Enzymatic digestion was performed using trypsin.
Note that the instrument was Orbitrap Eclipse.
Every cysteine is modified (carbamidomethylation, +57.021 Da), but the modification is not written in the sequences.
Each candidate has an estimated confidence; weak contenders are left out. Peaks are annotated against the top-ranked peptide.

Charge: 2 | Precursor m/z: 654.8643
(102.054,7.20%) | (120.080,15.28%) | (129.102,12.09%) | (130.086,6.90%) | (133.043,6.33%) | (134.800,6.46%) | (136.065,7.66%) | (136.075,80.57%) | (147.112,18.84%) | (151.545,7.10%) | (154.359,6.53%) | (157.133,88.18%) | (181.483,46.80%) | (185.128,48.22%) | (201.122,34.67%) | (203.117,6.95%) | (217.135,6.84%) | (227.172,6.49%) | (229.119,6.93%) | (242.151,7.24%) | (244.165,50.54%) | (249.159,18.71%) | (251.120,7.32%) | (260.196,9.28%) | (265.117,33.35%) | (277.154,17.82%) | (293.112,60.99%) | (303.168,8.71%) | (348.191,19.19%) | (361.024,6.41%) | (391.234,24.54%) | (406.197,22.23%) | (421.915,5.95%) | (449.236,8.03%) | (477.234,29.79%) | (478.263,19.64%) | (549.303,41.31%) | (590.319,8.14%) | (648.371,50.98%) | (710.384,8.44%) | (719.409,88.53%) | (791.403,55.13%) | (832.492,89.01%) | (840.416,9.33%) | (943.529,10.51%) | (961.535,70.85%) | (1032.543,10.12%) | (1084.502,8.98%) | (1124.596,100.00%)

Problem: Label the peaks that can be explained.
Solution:
m/z 147.11: y1 +K
m/z 244.17: y2 +P
m/z 391.23: y3 +F
m/z 478.26: y4 +S
m/z 549.30: y5 +A
m/z 648.37: y6 +V
m/z 719.41: y7 +A
m/z 832.49: y8 +L
m/z 961.54: y9 +E
m/z 1124.60: y10 +Y
m/z 185.13: b2 +AI
m/z 348.19: b3 +Y
m/z 477.23: b4 +E
m/z 590.32: b5 +L
m/z 129.10: y1-H2O
m/z 130.09: y1-NH3
m/z 943.53: y9-H2O
m/z 157.13: a2
m/z 449.24: a4
m/z 242.15: int AVA
m/z 249.16: int IY-CO
m/z 265.12: int YE-CO
m/z 277.15: int IY
m/z 293.11: int YE
m/z 406.20: int IYE
m/z 102.05: imm E
m/z 120.08: imm F
m/z 136.08: imm Y

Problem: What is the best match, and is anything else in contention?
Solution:
1. AIYELAVASFPK - very high, 99%

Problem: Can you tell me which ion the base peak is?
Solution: m/z 1124.596 is y10: the last 10 residues (YELAVASFPK), charge 1+.

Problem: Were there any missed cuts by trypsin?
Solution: None.